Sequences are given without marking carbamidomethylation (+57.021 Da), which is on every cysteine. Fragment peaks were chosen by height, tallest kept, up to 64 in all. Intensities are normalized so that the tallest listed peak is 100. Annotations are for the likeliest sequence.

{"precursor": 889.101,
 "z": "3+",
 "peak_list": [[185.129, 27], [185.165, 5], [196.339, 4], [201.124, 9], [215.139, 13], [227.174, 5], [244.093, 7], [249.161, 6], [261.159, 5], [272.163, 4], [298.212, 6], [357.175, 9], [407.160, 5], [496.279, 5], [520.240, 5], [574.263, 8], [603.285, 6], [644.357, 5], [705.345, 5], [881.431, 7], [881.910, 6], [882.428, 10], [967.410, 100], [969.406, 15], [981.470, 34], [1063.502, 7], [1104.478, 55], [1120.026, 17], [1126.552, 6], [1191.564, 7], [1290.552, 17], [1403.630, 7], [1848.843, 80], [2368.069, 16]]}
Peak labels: 185.129: b_2+, 201.124: internal IS, 227.174: internal IL, 244.093: internal EN, 298.212: b_3+, 357.175: internal LEN, 520.240: internal LENY, 967.410: y_7+, 981.470: y_16++, 1104.478: y_8+, 1120.026: y_18++, 1290.552: y_9+, 1403.630: y_10+, 1848.843: y_15+, 2368.069: y_19+
Best candidate: AILENYISALSSLWHPECFVCR - 0.90
Modifications: only the fixed ones
Calculated monoisotopic mass: 2664.2829 Da
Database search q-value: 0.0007
Source protein: Uncharacterized protein pxnb isoform X1 (pxnb, A0A8M9Q9X1)
Protein's organism: Danio rerio
Neutral mass: 2664.281 Da
Residues whose order the peaks leave open: A1-I2, N5-Y6, S8-S12, P16-R22

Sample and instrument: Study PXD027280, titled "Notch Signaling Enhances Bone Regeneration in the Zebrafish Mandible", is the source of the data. Sample species: Danio rerio. Recorded for this sample: material: regenerating mandible tissue. The digestion used trypsin. Instrument used: Q Exactive HF. Fragment peaks have been charge-reduced to 1+ wherever their charge could be determined.